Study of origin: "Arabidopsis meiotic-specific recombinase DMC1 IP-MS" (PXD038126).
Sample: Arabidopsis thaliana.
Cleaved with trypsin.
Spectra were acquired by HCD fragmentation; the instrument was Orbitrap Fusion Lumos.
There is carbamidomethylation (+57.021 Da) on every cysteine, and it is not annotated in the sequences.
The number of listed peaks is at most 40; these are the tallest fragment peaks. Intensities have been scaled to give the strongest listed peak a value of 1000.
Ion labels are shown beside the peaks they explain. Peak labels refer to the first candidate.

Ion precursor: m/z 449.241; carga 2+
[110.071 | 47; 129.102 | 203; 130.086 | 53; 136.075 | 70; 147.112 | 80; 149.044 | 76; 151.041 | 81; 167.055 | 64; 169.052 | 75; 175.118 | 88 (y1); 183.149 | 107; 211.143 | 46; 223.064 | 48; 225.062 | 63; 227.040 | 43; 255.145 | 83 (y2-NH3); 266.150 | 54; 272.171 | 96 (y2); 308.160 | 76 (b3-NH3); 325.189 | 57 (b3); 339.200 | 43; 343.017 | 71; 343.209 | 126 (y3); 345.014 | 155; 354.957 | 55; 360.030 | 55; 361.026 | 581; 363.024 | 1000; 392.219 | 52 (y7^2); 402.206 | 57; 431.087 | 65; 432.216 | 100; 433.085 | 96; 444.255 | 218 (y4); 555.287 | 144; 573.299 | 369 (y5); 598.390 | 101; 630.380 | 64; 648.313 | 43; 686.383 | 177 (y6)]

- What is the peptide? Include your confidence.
  NPIETAPR
Confidence: firm, 99%

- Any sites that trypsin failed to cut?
  No, none.

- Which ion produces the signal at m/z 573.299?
  The peak at m/z 573.299 comes from y5, that is, the last 5 residues (ETAPR), charge 1+.